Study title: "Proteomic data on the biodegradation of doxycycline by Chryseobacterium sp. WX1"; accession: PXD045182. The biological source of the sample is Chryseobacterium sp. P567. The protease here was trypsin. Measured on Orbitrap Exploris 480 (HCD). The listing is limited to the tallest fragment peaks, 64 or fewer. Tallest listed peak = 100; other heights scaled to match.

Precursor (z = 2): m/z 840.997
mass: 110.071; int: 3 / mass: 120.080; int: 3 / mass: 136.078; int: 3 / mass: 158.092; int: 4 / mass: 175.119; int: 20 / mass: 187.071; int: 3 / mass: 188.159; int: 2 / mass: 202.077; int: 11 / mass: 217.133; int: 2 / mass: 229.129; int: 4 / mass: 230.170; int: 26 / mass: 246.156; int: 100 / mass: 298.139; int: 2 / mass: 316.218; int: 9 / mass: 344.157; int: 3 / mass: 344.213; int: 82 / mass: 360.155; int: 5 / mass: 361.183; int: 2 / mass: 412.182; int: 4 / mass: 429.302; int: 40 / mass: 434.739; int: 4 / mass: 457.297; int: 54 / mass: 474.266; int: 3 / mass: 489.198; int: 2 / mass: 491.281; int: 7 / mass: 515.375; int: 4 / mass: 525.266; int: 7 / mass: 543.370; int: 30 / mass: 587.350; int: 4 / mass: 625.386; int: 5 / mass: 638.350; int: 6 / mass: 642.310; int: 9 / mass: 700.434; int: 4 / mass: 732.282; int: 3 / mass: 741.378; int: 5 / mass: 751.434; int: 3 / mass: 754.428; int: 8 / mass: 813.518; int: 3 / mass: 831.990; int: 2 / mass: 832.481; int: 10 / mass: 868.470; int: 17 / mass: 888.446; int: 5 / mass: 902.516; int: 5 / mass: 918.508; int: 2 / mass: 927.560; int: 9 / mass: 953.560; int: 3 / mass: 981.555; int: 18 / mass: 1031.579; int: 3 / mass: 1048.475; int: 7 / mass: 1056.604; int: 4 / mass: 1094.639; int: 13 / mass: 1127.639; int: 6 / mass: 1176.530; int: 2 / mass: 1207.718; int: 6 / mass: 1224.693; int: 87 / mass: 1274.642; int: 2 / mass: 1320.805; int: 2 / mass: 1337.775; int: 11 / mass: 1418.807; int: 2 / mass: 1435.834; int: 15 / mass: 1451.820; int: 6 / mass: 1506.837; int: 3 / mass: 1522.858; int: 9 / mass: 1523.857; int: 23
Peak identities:
  175.12 y1
  246.16 y2
  361.18 y3
  474.27 y4
  587.35 y5
  700.43 y6
  813.52 y7
  927.56 y8
  1056.60 y9
  1127.64 y10
  1224.69 y11
  1337.78 y12
  344.21 b1
  457.30 b2
  625.39 b4
  754.43 b5
  868.47 b6
  981.56 b7
  1094.64 b8
  1207.72 b9
  1320.81 b10
  1435.83 b11
  158.09 y1-NH3
  229.13 y2-NH3
  344.16 y3-NH3
  1418.81 b11-NH3
  316.22 a1
  429.30 a2
  953.56 a7
  831.99 precursor-H2O^2
  832.48 precursor-NH3^2
  187.07 internal-DA
  298.14 internal-PAE
  412.18 internal-PAEN
  525.27 internal-PAENL
  638.35 internal-PAENLI
  230.17 tag ion
Top candidate: (tmt)-NIPAENLIILDAR
Match confidence: 0.99
Chemical formula: C72[13C]4H130N19[15N]O22 | Calculated mass: 1679.9773 Da | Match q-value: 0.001 | Protein: Sulfurtransferase (EU348_18675, A0A411DRU8) | Precursor neutral mass: 1679.979 Da